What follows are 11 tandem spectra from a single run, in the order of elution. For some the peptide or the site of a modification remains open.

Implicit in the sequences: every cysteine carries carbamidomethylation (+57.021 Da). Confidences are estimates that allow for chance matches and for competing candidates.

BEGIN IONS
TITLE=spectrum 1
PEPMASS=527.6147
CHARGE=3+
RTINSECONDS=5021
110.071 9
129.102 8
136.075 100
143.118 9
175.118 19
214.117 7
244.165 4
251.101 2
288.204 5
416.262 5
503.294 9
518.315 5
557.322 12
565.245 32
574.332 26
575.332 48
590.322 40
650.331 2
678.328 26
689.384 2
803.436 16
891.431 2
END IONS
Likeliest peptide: HGGQGGAIVNVSSVAAR isolated at M+1
Certainty: 0.99
Alternatives: n/a
Annotated peaks:
- 175.118: y1
- 416.262: y4
- 503.294: y5
- 590.322: y6
- 689.384: y7
- 803.436: y8
- 565.245: b7
- 678.328: b8
- 891.431: b10
- 650.331: a8
- 214.117: int. VN
- 110.071: imm(H)

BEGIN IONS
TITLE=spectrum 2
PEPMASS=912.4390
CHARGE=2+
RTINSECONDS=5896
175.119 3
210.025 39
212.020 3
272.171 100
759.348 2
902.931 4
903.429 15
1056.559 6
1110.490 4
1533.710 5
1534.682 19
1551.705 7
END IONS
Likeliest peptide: QLVDEKHVDAWDDPR isolated at M+1
Certainty: 0.60
Alternatives: QLVDEKHVEGWDDPR isolated at M+1 (confidence 0.30)
Annotated peaks for the first candidate:
- 175.119: y1
- 272.171: y2
- 759.348: y6
- 1110.490: y9
- 1551.705: b13
- 1534.682: b13-NH3
- 902.931: precursor-H2O^2+
- 903.429: precursor-NH3^2+

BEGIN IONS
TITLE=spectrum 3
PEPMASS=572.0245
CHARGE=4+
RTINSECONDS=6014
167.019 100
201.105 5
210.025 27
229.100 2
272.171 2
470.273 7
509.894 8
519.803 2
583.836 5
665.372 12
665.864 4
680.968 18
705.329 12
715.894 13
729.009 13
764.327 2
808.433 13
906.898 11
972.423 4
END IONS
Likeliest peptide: KLPMVADLRDESDHENPCR isolated at M+3
Certainty: 0.50
Alternatives: none of these (confidence 0.50)
Annotated peaks:
- 764.327: y12^2+
- 509.894: y12^3+
- 906.898: y15^2+
- 972.423: y16^2+
- 680.968: y17^3+
- 470.273: b4

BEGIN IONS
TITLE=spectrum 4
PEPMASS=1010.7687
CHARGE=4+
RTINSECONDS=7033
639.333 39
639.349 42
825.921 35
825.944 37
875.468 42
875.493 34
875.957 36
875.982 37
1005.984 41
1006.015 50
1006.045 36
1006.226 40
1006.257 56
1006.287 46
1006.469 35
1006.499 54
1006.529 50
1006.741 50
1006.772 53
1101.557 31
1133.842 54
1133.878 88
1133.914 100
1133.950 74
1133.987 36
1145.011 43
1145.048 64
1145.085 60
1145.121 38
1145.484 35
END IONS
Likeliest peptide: TPVNNLPPRPVHEGAAVSSGTEAAGEAETADRPVLVTEAK isolated at M+2
Certainty: 0.60
Alternatives: none of these (confidence 0.40)
Annotated peaks:
- 1101.557: y22^2+
- 1145.048: y23^2+
- 1133.914: y34^3+
- 639.349: b6
- 825.944: b16^2+
- 875.468: b17^2+
- 1006.015: precursor-NH3^4+
- 1006.257: precursor-NH3^4+ iso1
- 1006.499: precursor-NH3^4+ iso2
- 1006.741: precursor-NH3^4+ iso3

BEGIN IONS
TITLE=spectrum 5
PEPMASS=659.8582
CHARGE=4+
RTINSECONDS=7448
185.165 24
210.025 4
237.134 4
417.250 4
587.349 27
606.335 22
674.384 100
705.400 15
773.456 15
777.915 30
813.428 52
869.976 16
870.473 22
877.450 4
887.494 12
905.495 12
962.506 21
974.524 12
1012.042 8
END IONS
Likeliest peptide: VLGNTQVNALAGIRPQGPDCATVRK isolated at M+1
Certainty: 0.90
Alternatives: n/a
Annotated peaks:
- 777.915: y14^2+
- 813.428: y15^2+
- 869.976: y16^2+
- 905.495: y17^2+
- 962.506: y18^2+
- 1012.042: y19^2+
- 185.165: a2
- 870.473: y16^2+ iso1

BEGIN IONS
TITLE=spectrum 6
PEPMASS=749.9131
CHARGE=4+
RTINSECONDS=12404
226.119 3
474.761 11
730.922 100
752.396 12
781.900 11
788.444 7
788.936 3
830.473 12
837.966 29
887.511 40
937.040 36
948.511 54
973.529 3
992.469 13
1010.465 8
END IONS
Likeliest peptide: LMHEQQVGSIVVVDPQRYPIGIFTLR isolated at M+1
Certainty: 0.30
Alternatives: LMHEQQVGSIVVVDPQRYPLGIFTLR isolated at M+1 (confidence 0.30); none of these (confidence 0.40)
Annotated peaks for the first candidate:
- 730.922: y12^2+
- 788.444: y13^2+
- 837.966: y14^2+
- 887.511: y15^2+
- 937.040: y16^2+
- 1010.465: b9
- 992.469: b9-H2O
- 226.119: int. PQ

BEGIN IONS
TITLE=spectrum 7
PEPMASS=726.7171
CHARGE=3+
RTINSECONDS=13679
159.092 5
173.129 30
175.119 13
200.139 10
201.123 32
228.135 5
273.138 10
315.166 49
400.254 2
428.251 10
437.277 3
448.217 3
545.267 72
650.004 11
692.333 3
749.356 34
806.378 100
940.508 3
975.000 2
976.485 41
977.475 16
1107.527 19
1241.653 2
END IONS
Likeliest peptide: SLNLPVTNTLM[+15.9949]GLGGFPGTDR isolated at M+2
Certainty: 0.90
Alternatives: n/a
Annotated peaks:
- 175.119: y1
- 448.217: y4
- 545.267: y5
- 273.138: y5^2+
- 692.333: y6
- 749.356: y7
- 806.378: y8
- 976.485: y10
- 201.123: b2
- 315.166: b3
- 428.251: b4
- 940.508: b9
- 173.129: a2
- 400.254: a4
- 200.139: int. LN-CO
- 228.135: int. LN

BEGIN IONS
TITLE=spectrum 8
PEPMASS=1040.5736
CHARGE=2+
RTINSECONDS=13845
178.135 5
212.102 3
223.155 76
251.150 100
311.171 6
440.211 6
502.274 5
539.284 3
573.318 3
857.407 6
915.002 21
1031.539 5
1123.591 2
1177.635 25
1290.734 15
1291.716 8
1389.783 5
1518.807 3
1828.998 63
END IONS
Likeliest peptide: HLPNVEVIGFSSLLAHFAK isolated at M+1
Certainty: 0.65
Alternatives: HLPNVEVLGFSSLLAHFAK isolated at M+1 (confidence 0.25)
Annotated peaks for the first candidate:
- 502.274: y4
- 573.318: y5
- 1177.635: y11
- 1290.734: y12
- 1389.783: y13
- 1518.807: y14
- 1828.998: y17
- 915.002: y17^2+
- 251.150: b2
- 223.155: a2
- 1031.539: precursor-NH3^2+
- 212.102: int. PN
- 311.171: int. PNV
- 440.211: int. PNVE
- 539.284: int. PNVEV

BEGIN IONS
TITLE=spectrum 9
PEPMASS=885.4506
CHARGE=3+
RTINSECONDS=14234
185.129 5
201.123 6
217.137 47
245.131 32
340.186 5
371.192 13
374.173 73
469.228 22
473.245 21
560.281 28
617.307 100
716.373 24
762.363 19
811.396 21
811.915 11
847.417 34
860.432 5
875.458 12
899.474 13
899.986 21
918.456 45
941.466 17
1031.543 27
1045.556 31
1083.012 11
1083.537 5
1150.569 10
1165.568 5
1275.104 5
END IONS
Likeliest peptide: MIEVPEIEPIEEGGVIAMVGPAGMGK isolated at M+1
Certainty: 0.85
Alternatives: none of these (confidence 0.15)
Annotated peaks:
- 560.281: y6
- 617.307: y7
- 716.373: y8
- 847.417: y9
- 918.456: y10
- 1031.543: y11
- 245.131: b2
- 374.173: b3
- 473.245: b4
- 941.466: b8
- 217.137: a2
- 185.129: int. IA
- 340.186: int. PEI
- 469.228: int. PEIE

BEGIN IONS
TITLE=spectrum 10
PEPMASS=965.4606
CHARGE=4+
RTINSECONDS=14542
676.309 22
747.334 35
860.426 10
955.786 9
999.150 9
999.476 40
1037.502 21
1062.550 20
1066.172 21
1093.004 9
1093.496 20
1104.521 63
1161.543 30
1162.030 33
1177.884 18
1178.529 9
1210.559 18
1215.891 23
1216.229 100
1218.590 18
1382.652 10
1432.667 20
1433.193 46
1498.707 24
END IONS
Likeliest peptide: VLDGYDSLMTTNLLHGFLWQN[+0.9840]GEAMNYDRNLEK
Certainty: 0.45
Alternatives: VLDGYDSLMTTNLLHGFLWQNGEAMNYDRN[+0.9840]LEK (confidence 0.15); VLDGYDSLMTTNLLHGFLWQNGEAMN[+0.9840]YDRNLEK (confidence 0.10); none of these (confidence 0.30)
Annotated peaks for the first candidate:
- 1382.652: y11
- 1093.496: y18^2+
- 1162.030: y19^2+
- 1218.590: y20^2+
- 1433.193: y24^2+
- 955.786: y24^3+
- 1498.707: y25^2+
- 999.476: y25^3+
- 1066.172: y27^3+
- 1104.521: y28^3+
- 1177.884: y30^3+
- 1216.229: y31^3+
- 1210.559: b21^2+
- 1178.529: b11-H2O

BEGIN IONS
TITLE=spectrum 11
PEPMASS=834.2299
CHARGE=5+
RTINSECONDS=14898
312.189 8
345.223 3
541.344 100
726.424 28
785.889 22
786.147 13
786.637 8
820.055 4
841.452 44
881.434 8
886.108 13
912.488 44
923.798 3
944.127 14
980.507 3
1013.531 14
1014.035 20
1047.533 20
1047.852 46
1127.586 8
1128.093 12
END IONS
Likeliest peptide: LPTPFATFTMHGFLDEATGREHVVLSLGDIADGQPVLGR isolated at M+2
Certainty: 0.50
Alternatives: LPTPFATFTM[+15.9949]HGFLDEATGREHVVLSLGDVADGQPVLGR (confidence 0.10); none of these (confidence 0.40)
Annotated peaks for the first candidate:
- 345.223: y3
- 541.344: y5
- 726.424: y7
- 841.452: y8
- 912.488: y9
- 312.189: b3

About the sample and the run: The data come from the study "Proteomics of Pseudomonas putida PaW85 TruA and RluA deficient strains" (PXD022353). The sample analysed here came from Pseudomonas putida KT2440. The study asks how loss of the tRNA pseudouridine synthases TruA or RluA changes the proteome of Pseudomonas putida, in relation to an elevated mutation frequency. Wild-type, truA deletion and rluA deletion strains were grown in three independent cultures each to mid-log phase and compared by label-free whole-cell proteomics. Sample conditions: strain: PaW85 (KT2440 isogenic); material: whole cells; genotype: truA deletion; medium: M9 glucose + casamino acids; time: mid-log phase. Enzyme used for proteolysis: trypsin. MS/MS acquired on LTQ Orbitrap XL.